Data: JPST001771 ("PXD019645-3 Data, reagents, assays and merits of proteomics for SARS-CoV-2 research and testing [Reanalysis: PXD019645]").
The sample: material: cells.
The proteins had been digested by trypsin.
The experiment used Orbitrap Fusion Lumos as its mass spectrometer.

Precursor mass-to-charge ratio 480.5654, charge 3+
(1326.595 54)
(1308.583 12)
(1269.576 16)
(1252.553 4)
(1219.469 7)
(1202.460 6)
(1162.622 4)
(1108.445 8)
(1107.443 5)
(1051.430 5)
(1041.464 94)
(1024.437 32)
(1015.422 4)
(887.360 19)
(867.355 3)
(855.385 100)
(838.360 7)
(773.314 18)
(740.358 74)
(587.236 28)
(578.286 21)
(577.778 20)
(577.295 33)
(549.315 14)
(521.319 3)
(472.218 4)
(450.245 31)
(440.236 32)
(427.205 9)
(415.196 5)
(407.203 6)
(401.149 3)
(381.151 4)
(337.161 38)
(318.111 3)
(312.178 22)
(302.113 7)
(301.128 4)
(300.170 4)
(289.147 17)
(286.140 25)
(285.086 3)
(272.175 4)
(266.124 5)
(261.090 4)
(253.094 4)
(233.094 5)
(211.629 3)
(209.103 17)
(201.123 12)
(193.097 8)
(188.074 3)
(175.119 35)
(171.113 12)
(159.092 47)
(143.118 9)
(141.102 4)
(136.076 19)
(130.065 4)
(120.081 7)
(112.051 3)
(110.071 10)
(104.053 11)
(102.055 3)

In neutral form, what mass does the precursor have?
1438.674 Da. Working: subtract the proton mass 1.00728 from the m/z, then multiply by 3.

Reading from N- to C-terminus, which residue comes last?
R (arginine).

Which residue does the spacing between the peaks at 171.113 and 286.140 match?
Gap of 115.027 observed, consistent with residue mass 115.027 for aspartate (D).

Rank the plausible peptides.
LGDLWDYHQHR
Confidence in the match: high

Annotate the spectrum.
110.071 = immonium H, 136.076 = immonium Y, 143.118 = a2, 159.092 = immonium W, 171.113 = b2, 175.119 = y1, 266.124 = internal HQ, 272.175 = internal LW-CO, 286.140 = b3, 289.147 = y4²⁺, 300.170 = internal LW, 301.128 = internal YH, 302.113 = internal WD, 312.178 = y2, 415.196 = internal DLW, 440.236 = y3, 472.218 = internal GDLW, 577.295 = y4, 577.778 = y8²⁺, 740.358 = y5, 838.360 = y6-NH3, 855.385 = y6, 1024.437 = y7-NH3, 1041.464 = y7, 1252.553 = y9-NH3, 1269.576 = y9, 1308.583 = y10-H2O, 1326.595 = y10

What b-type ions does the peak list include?
b2 and b3.

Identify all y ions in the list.
y1, y2, y3, y4, y5, y6, y7, y8, y9 and y10.